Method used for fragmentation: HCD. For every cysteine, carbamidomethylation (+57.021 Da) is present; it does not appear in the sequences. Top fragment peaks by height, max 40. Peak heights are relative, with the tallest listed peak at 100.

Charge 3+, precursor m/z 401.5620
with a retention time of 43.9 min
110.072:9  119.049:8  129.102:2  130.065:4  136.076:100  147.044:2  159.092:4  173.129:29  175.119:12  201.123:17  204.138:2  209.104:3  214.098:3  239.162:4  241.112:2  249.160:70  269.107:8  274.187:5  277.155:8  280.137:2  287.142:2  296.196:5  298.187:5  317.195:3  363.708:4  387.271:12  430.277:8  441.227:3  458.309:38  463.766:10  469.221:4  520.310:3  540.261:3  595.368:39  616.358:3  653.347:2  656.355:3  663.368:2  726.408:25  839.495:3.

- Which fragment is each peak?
  y1 175.119 | y2 274.187 | y3 387.271 | y4 458.309 | y5 595.368 | y5++ 298.187 | y6 726.408 | y6++ 363.708 | y7 839.495 | y8++ 463.766 | y9++ 520.310 | b2 277.155 | a2 249.160 | LS-CO internal 173.129 | LS internal 201.123 | HA internal 209.104 | MH-CO internal 241.112 | MH internal 269.107 | SLMH internal 469.221 | imm H 110.072 | imm Y 136.076

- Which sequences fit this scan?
  1. YLSLMHAIVR [0.99]

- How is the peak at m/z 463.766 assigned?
  The peak at m/z 463.766 is the ion y8++, which here means the last 8 residues (SLMHAIVR), charge 2+.

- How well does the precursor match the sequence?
  Theoretical m/z = 401.5620, thus error = 0.0 ppm.

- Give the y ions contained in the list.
  y1, y2, y3, y4, y5, y6, y7, y8 and y9.